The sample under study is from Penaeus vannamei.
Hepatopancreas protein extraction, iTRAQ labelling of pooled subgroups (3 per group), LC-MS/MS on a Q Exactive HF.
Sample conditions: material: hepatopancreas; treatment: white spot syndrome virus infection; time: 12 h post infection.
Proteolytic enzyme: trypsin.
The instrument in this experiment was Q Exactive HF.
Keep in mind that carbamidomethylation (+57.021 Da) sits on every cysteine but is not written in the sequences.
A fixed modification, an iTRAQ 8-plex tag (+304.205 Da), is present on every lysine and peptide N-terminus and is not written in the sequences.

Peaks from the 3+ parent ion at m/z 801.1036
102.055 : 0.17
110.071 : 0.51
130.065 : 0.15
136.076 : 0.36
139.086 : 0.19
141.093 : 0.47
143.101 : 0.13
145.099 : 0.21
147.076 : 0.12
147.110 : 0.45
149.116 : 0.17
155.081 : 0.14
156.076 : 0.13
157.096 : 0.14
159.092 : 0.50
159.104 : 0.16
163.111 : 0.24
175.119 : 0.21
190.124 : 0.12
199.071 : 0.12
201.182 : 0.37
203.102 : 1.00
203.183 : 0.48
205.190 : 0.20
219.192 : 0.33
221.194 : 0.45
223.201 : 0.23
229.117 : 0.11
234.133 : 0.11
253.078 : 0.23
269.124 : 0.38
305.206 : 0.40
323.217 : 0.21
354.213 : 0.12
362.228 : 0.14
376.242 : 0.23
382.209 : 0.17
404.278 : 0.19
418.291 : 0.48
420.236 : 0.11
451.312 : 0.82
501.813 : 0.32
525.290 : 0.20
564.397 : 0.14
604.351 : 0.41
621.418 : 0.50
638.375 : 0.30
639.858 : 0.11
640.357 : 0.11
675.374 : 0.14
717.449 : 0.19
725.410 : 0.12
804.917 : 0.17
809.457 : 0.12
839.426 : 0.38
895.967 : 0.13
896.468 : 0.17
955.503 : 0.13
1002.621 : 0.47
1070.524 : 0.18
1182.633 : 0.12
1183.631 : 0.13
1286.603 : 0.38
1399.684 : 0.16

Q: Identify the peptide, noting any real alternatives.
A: GYLSTEDSELPGNLGLK
Confidence: 0.99

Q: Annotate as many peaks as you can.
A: 451.312 y1, 564.397 y2, 621.418 y3, 1002.621 y7, 501.813 y7^2, 362.228 b1, 525.290 b2, 638.375 b3, 725.410 b4, 955.503 b6, 1070.524 b7, 1286.603 b9, 1399.684 b10, 269.124 int PGN, 382.209 int LPGN, 102.055 immonium E, 136.076 immonium Y